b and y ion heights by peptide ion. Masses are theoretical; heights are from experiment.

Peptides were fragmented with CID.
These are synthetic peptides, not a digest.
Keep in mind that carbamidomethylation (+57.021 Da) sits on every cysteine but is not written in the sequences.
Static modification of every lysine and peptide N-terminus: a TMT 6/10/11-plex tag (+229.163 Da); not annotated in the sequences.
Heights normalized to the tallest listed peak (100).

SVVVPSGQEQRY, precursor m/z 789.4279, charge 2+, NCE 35
317.202 12 b1
416.271 23 b2
466.241 21 y3
515.339 62 b3
595.283 1 y4
614.407 76 b4
698.891 18 b11²⁺
780.363 20 y6
798.492 1 b6
855.514 1 b7
867.396 4 y7
964.448 100 y8
983.572 3 b8
1063.517 29 y9
1112.615 20 b9
1162.585 25 y10
1240.673 2 b10
1261.654 9 y11

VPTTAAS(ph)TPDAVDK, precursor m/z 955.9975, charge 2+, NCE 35
329.239 34 b1
376.276 74 y1
426.291 4 b2
487.771 7 y7²⁺
491.303 9 y2
527.339 7 b3
571.271 4 y8²⁺
590.371 7 y3
628.387 9 b4
642.308 4 y10²⁺
661.408 54 y4
692.832 8 y11²⁺
699.424 18 b5
743.355 19 y12²⁺
770.461 20 b6
776.435 9 y5
791.882 18 y13²⁺
873.488 42 y6
937.459 100 b7
974.536 27 y7
1038.507 5 b8
1135.560 4 b9
1141.534 8 y8
1212.571 5 y9
1250.587 15 b10
1283.608 8 y10
1321.624 4 b11
1384.656 5 y11
1420.692 9 b12
1485.703 27 y12
1535.719 22 b13
1582.756 19 y13

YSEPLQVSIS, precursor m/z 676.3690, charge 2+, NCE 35
306.166 22 y3
405.234 11 y4
533.293 11 y5
609.308 44 b3
743.430 22 y7
819.445 22 b5
947.504 44 b6
1046.572 100 b7
1133.604 22 b8

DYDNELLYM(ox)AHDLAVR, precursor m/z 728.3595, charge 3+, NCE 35
345.197 15 b1
355.701 15 y6²⁺
458.309 54 y4
464.737 8 y8²⁺
508.260 8 b2
546.269 46 y9²⁺
573.336 54 y5
602.811 38 y10²⁺
623.287 31 b3
659.353 23 y11²⁺
710.394 92 y6
737.330 15 b4
781.432 92 y7
805.872 15 b11²⁺
863.385 54 b12²⁺
866.373 92 b5
919.927 38 b13²⁺
928.467 38 y8
955.446 38 b14²⁺
979.457 92 b6
1004.980 54 b15²⁺
1091.530 46 y9
1092.541 100 b7
1204.614 15 y10
1255.604 15 b8

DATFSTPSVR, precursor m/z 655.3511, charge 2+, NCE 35
274.187 6 y2
323.680 1 y6²⁺
345.197 77 b1
361.219 1 y3
416.234 30 b2
458.272 39 y4
483.256 1 y9²⁺
517.282 41 b3
559.320 16 y5
664.350 30 b4
751.382 44 b5
793.420 42 y7
852.430 100 b6
894.468 55 y8
949.483 2 b7
965.505 98 y9
1036.515 28 b8
1135.583 27 b9

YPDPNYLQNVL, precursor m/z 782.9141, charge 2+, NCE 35
345.213 33 y3
393.234 33 b1
586.356 33 y5
605.313 33 b3
979.472 100 b6
1092.556 100 b7
1172.595 33 y10
1220.615 67 b8

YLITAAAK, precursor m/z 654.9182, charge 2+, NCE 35
376.276 25 y1
393.234 50 b1
447.313 31 y2
506.318 76 b2
518.350 42 y3
589.387 39 y4
619.402 66 b3
690.435 100 y5
720.449 31 b4
791.486 27 b5
803.519 67 y6
862.524 29 b6
916.603 50 y7
933.561 18 b7

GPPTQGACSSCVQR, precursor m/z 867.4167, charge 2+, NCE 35
287.192 9 b1
303.178 1 y2
384.244 9 b2
402.246 1 y3
562.277 4 y4
582.345 7 b4
627.272 2 y11²⁺
649.309 7 y5
675.798 3 y12²⁺
710.403 16 b5
724.324 100 y13²⁺
736.341 9 y6
767.425 6 b6
838.462 15 b7
896.371 11 y7
967.408 4 y8
998.493 7 b8
1024.430 27 y9
1085.525 7 b9
1152.488 9 y10
1172.557 6 b10
1253.536 4 y11
1332.587 9 b11
1350.589 13 y12
1431.656 11 b12
1447.642 25 y13
1559.714 14 b13

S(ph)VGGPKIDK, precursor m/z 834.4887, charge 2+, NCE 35
376.276 100 y1
397.169 9 b1
491.303 12 y2
496.237 1 b2
529.852 2 y5²⁺
532.799 1 b6²⁺
553.258 7 b3
558.363 9 y6²⁺
586.874 6 y7²⁺
604.387 8 y3
610.280 13 b4
636.408 32 y8²⁺
646.854 35 b8²⁺
707.333 23 b5
961.645 1 y4
1058.697 20 y5
1064.591 5 b6
1115.719 11 y6
1172.740 23 y7
1177.675 8 b7
1271.809 21 y8
1292.702 62 b8

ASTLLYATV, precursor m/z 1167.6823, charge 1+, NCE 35
388.239 3 b2
489.287 11 b3
602.371 31 b4
715.455 66 b5
878.518 84 b6
949.556 100 b7
1050.603 69 b8

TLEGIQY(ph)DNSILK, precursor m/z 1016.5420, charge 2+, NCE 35
331.218 12 b1
376.276 51 y1
444.302 19 b2
489.360 41 y2
573.345 67 b3
602.444 13 y3
630.366 30 b4
645.321 2 y8²⁺
689.476 14 y4
701.863 1 y9²⁺
743.450 42 b5
803.519 100 y5
851.437 3 y12²⁺
871.509 29 b6
918.546 27 y6
1114.538 11 b7
1161.575 18 y7
1229.565 75 b8
1289.634 6 y8
1343.608 15 b9
1402.718 11 y9
1430.640 4 b10
1459.740 65 y10
1543.724 8 b11
1588.782 6 y11
1656.808 31 b12
1701.866 10 y12

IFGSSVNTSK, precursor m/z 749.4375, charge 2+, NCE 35
343.254 40 b1
376.276 19 y1
463.308 20 y2
490.323 27 b2
547.344 14 b3
564.355 18 y3
578.314 1 y9²⁺
634.376 19 b4
678.398 38 y4
721.408 24 b5
777.467 18 y5
820.477 15 b6
864.499 23 y6
934.520 17 b7
951.531 18 y7
1008.552 53 y8
1035.567 11 b8
1122.599 9 b9
1155.621 100 y9